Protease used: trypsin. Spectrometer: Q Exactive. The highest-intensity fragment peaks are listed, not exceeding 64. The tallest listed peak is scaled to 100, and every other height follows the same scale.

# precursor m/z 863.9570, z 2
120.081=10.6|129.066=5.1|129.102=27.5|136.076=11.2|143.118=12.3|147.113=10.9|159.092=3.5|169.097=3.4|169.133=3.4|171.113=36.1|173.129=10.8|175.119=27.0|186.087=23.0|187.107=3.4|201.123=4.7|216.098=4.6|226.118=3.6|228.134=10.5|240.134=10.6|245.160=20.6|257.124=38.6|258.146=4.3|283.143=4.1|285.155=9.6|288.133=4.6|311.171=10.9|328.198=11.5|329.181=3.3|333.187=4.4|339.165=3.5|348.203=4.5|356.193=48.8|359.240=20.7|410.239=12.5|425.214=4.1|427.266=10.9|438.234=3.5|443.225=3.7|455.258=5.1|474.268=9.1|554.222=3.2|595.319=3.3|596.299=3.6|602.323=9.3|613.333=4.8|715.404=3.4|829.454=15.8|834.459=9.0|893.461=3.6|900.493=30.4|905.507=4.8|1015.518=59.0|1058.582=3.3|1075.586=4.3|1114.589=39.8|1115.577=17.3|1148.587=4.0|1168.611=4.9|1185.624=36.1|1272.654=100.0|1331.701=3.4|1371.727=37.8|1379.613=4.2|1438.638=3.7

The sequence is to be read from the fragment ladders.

Precursor record: m/z 863.9570 | charge 2+ | neutral mass 1725.899 Da.

We read the y series from the C-terminus, starting from water plus a proton (19.018):
y1 175.119: +156.101 = R
y3 359.240: +184.121 = possibly A + L/I (order not shown)
y4 474.268: +115.028 = D
y5 602.323: +128.055 = Q
y6 715.404: +113.081 = L/I
y7 829.454: +114.050 = N
y8 900.493: +71.039 = A
y9 1015.518: +115.025 = D
y10 1114.589: +99.071 = V
y11 1185.624: +71.035 = A
y12 1272.654: +87.030 = S
y13 1371.727: +99.073 = V
From the last y ion up to MH+: 355.18 = a stretch that the mass alone does not identify

b-ion ladder, read starting at the N-terminus, from a single proton (1.007):
b2 171.113: +170.106 = possibly A + V, or G + L/I (order not shown)
b3 228.134: +57.021 = G
b4 356.193: +128.059 = Q
b5 455.258: +99.065 = V
b7 613.333: +158.075 = possibly A + S, or G + T (order not shown)

The steps fix (170.106 Da)GQVSAVDANLQD(184.121 Da)R, where a mass stands for residues that they leave open. I and L are not distinguished.

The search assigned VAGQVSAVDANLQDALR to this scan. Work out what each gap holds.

170.106: VA, 170.106 by calculation
184.121: AL, 184.121 by calculation
Calculated mass 1725.901 Da; observed 1725.899 Da.

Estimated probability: 99%
Explained peaks: 129.066 (int(AG)); 143.118 (a2); 169.097 (int(VS-H2O)); 171.113 (b2); 175.119 (y1); 186.087 (int(GQ)); 187.107 (int(VS)); 228.134 (b3); 240.134 (int(VSA-H2O)); 257.124 (int(AGQ)); 258.146 (int(VSA)); 285.155 (int(GQV)); 328.198 (a4); 339.165 (b4-NH3); 356.193 (b4); 359.240 (y3); 427.266 (a5); 438.234 (b5-NH3); 455.258 (b5); 474.268 (y4); 595.319 (b7-H2O); 596.299 (b7-NH3); 602.323 (y5); 613.333 (b7); 715.404 (y6); 829.454 (y7); 900.493 (y8); 1015.518 (y9); 1114.589 (y10); 1168.611 (y11-NH3); 1185.624 (y11); 1272.654 (y12); 1371.727 (y13)